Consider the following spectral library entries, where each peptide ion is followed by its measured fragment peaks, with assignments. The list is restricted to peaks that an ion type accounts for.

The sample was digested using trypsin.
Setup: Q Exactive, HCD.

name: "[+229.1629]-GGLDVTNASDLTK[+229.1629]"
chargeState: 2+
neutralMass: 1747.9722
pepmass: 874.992
msms:
  230.1697: 1000  # whole tag
  286.1382: 32  # internal-GLD
  344.2120: 85  # b2
  376.2749: 344  # y1
  429.3012: 63  # a3
  457.2968: 85  # b3
  477.3228: 74  # y2
  572.3232: 729  # b4
  590.4059: 170  # y3
  671.3911: 69  # b5
  754.4219: 45  # b6-H2O
  772.4401: 53  # b6
  846.4775: 54  # y6-NH3
  886.4810: 46  # b7
  1159.5809: 63  # b10
Match confidence: confident

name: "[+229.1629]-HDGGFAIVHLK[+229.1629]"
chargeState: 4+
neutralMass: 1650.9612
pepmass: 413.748
msms:
  120.0807: 1000  # immonium F
  145.0607: 18  # internal-DG-CO
  157.1333: 37  # internal-AI-CO
  173.0555: 20  # internal-DG
  177.1018: 43  # internal-GF-CO
  184.1178: 114  # b1++
  185.1282: 95  # internal-AI
  205.0970: 81  # internal-GF
  223.1550: 133  # internal-HL-CO
  230.1698: 704  # whole tag
  237.1343: 78  # internal-VH
  241.6311: 96  # b2++
  251.1497: 116  # internal-HL
  262.1178: 26  # internal-GGF
  270.1420: 126  # b3++
  276.1336: 33  # internal-GFA
  298.6526: 156  # b4++
  313.7123: 166  # y3++
  339.2334: 132  # a1
  367.2281: 313  # b1
  372.1856: 154  # b5++
  376.2749: 614  # y1
  407.7047: 30  # b6++
  482.2557: 144  # b2
  489.3593: 680  # y2
  539.2777: 29  # b3
  596.2981: 351  # b4
  626.4190: 211  # y3
  715.3721: 73  # a5
  725.4856: 39  # y4
  743.3672: 188  # b5
  786.4087: 79  # a6
  814.4033: 203  # b6
Match confidence: confident